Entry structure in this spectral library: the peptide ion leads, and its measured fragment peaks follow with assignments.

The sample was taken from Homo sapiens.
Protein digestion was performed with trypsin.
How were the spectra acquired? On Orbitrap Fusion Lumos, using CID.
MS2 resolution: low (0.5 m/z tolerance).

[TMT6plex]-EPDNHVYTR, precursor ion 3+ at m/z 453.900
(175.08) 299 y1
(252.13) 690
(276.16) 233 y2
(334.25) 225
(338.35) 1772 y5++
(343.20) 293 b4++
(351.19) 436
(359.20) 1472 b1
(369.15) 479
(376.03) 388
(378.00) 1150
(378.96) 261
(380.20) 266
(386.66) 1737 y6-NH3++ or y6-H2O++
(387.40) 224
(389.51) 568
(394.22) 312
(395.36) 10000 y6++
(396.71) 223
(397.80) 4050
(403.13) 1302 b5-NH3++ or b5-H2O++
(403.79) 425
(405.41) 487
(408.44) 524
(411.85) 6260 b5++
(417.96) 279
(420.94) 227
(422.22) 1248 y3-NH3
(424.14) 3577
(426.44) 302
(429.01) 570
(432.22) 474
(433.00) 712
(433.91) 661
(436.00) 860
(439.23) 6636 y3
(440.17) 1255 y3 13C
(441.56) 405
(442.39) 3679
(444.64) 1587
(445.29) 2434
(445.96) 246
(448.13) 8799 prec-H2O+++
(449.02) 499
(492.96) 631
(501.48) 1647 y8++
(529.87) 417
(530.76) 345
(538.24) 4343 y4
(539.27) 1077 y4 13C
(542.78) 370 b7++
(548.23) 224
(570.27) 514
(571.23) 5693 b3
(572.20) 972 b3 13C
(579.07) 234
(580.56) 623
(588.29) 484
(593.13) 571
(615.71) 1071
(616.38) 959
(685.28) 2335 b4
(686.25) 423 b4 13C
(822.46) 285 b5
Estimated confidence: confident